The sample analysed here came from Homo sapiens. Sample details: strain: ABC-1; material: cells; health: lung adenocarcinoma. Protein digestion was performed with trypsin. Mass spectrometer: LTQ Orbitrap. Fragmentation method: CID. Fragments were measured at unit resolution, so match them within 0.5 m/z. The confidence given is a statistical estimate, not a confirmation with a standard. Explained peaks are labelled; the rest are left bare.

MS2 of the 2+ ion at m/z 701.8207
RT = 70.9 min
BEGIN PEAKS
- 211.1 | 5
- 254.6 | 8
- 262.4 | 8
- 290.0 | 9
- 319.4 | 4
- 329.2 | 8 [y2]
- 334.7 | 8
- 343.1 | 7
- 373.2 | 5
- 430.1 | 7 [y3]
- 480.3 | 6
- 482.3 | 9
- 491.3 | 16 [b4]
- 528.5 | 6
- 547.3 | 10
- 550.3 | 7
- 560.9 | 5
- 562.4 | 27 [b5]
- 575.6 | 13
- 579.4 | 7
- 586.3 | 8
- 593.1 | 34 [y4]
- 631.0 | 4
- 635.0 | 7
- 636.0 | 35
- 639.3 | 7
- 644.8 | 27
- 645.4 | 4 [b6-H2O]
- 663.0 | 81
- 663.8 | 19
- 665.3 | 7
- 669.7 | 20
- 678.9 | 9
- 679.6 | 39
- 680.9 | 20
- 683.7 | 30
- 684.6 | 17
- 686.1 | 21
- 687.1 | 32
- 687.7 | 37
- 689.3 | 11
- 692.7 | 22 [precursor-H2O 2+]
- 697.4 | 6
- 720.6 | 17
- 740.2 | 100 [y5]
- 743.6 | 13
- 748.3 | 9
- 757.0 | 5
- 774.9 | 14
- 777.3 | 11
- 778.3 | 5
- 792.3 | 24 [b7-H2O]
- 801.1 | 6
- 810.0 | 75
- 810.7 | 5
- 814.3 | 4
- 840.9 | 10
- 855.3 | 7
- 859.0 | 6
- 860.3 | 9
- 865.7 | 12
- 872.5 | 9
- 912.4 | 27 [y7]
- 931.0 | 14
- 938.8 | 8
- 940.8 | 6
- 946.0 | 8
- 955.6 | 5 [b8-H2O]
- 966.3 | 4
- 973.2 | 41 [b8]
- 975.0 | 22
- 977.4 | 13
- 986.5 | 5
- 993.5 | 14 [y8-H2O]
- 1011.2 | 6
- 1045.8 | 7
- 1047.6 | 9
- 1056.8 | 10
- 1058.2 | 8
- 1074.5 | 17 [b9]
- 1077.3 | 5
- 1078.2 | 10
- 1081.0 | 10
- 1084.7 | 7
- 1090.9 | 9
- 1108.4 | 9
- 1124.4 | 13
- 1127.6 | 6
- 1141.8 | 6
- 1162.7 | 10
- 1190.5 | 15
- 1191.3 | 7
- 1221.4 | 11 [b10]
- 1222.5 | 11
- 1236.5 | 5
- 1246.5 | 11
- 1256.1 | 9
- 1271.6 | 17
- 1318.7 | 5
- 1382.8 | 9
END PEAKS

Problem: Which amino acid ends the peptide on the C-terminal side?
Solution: Tyrosine, Y.

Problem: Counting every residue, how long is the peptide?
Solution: 11 residues.

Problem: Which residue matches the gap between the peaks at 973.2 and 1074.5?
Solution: The residue matching the gap of 101.3 is threonine (T), residue mass 101.0.

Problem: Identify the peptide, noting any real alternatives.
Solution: VYEVATFYTM[Oxidation]Y (99%)

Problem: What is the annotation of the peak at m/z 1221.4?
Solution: m/z 1221.4 is b10: the first 10 residues (VYEVATFYTM), charge 1+.